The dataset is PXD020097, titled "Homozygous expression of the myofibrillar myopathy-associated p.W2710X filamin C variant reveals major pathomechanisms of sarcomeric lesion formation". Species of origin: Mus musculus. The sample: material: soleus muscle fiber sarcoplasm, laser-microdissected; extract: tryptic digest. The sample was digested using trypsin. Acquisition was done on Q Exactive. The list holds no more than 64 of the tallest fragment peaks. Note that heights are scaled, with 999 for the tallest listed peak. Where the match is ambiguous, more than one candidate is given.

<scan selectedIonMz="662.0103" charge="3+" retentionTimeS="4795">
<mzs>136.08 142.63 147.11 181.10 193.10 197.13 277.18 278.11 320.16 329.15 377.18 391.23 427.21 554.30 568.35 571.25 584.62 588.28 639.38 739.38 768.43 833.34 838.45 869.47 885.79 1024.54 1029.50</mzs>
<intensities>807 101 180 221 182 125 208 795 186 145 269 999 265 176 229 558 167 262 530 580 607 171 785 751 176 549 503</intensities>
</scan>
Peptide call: (cam)-YGVGPGITSASVVANYPFK
Conf.: 65%
Assignments:
y1+: 147.11
y3+: 391.23
y4+: 554.30
y6+: 739.38
y7+: 838.45
y9+: 1024.54
b2+: 278.11
b3+: 377.18
b6+: 588.28
b11-H2O+: 1029.50
a1+: 193.10
Y immonium: 136.08